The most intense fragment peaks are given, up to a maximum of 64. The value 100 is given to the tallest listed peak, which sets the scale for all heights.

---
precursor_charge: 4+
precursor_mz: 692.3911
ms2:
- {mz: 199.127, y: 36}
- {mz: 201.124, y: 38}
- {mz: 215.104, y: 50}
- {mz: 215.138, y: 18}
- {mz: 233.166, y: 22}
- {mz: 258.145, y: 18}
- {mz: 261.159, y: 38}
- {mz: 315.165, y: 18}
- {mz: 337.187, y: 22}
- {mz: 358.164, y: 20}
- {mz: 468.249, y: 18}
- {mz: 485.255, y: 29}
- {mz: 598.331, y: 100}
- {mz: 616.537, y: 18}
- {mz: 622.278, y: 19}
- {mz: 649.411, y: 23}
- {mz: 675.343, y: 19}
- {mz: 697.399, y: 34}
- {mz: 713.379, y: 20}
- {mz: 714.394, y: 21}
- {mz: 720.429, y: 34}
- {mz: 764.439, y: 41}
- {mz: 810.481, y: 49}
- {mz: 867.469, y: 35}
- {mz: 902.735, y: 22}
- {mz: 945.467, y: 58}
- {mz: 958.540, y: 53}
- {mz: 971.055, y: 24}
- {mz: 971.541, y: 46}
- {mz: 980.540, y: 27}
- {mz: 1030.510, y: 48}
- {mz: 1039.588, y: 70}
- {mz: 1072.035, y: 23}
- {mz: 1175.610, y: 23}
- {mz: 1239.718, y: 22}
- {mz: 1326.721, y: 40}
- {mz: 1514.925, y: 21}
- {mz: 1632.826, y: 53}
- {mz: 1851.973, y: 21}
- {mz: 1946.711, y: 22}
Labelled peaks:
261.159 → y2 +NK
485.255 → y4 +SH
598.331 → y5 +L
697.399 → y6 +V
810.481 → y7 +L
1039.588 → y9 +TQ
1239.718 → y11 +SI
1326.721 → y12 +S
971.055 → y18 2+
258.145 → b3 +GIS
713.379 → b7
980.540 → b10 +IPG
468.249 → b5-NH3
315.165 → ISN internal
Possible identities: {"GISNLLDIPGLFSLSSITQLVLSHNK": "90%"}
Monoisotopic mass: 2765.5327 Da | Mass error: +0.9 ppm | Explained intensity: 39% | Bond coverage: 12 of 25 | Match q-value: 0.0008 | Organism: Danio rerio | Precursor neutral mass: 2765.535 Da | Residues the ladder does not order: G1-S3, N4-D7, P9-G10, L11-L14, S16-I17, T18-Q19, S23-H24, N25-K26

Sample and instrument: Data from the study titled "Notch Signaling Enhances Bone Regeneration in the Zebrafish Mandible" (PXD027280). The specimen is from Danio rerio. Experimental condition: material: regenerating mandible tissue. The digesting enzyme was trypsin. Source instrument: Q Exactive HF. The software merged each recognised isotope cluster into one peak at charge 1.